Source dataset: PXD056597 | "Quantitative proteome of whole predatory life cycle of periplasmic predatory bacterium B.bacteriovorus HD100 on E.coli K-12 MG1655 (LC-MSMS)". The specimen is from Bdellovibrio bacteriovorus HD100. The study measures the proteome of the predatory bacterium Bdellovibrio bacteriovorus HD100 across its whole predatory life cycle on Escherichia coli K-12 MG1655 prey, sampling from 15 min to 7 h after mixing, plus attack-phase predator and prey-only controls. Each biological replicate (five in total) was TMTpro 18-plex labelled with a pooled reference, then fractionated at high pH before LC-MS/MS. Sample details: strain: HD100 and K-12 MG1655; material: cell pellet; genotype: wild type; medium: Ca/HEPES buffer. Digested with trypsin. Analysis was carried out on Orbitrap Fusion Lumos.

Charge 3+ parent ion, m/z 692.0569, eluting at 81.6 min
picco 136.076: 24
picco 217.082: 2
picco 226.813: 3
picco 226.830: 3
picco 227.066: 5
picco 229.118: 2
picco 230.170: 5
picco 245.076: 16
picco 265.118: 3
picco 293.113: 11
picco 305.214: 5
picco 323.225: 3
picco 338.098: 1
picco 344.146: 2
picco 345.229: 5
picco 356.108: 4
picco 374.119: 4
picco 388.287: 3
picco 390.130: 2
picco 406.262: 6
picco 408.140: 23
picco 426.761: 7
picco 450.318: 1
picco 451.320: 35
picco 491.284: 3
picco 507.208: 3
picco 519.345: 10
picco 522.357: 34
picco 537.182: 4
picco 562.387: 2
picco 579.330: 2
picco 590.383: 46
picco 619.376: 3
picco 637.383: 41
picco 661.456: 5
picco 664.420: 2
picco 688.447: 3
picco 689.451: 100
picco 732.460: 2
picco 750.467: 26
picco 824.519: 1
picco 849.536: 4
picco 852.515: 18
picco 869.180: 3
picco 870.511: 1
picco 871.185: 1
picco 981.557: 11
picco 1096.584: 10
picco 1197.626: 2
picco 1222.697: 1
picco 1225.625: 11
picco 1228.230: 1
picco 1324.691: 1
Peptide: (tmtpro)-TLAVYEDEVLDAK(tmtpro)
Conf.: 0.99
Other possibilities: -
PTMs: a TMTpro tag on the N-terminus and a TMTpro tag on K13
Elemental formula: C81[13C]14H154N16[15N]4O30
Monoisotopic mass: 2073.1491 Da
Explained intensity: 91%
Bonds covered: 12 of 12
Taxon: Bdellovibrio bacteriovorus
Measured neutral mass: 2073.149 Da
Peak identities: [(136.08, "imm. Y"), (217.08, "internal ED-CO"), (227.07, "internal ED-H2O"), (229.12, "internal EV"), (245.08, "internal ED"), (265.12, "internal YE-CO"), (293.11, "internal YE"), (305.21, "cleaved tag"), (344.15, "internal DEV"), (356.11, "internal EDE-H2O"), (374.12, "internal EDE"), (390.13, "internal YED-H2O"), (406.26, "b1"), (408.14, "internal YED"), (451.32, "y1"), (507.21, "internal VYED"), (519.35, "b2"), (522.36, "y2"), (537.18, "internal YEDE"), (562.39, "a3"), (590.38, "b3"), (619.38, "y3-H2O"), (637.38, "y3"), (661.46, "a4"), (689.45, "b4"), (732.46, "y4-H2O"), (750.47, "y4"), (824.52, "a5"), (849.54, "y5"), (852.52, "b5"), (981.56, "b6"), (1096.58, "b7"), (1197.63, "a8"), (1225.63, "b8"), (1324.69, "b9")]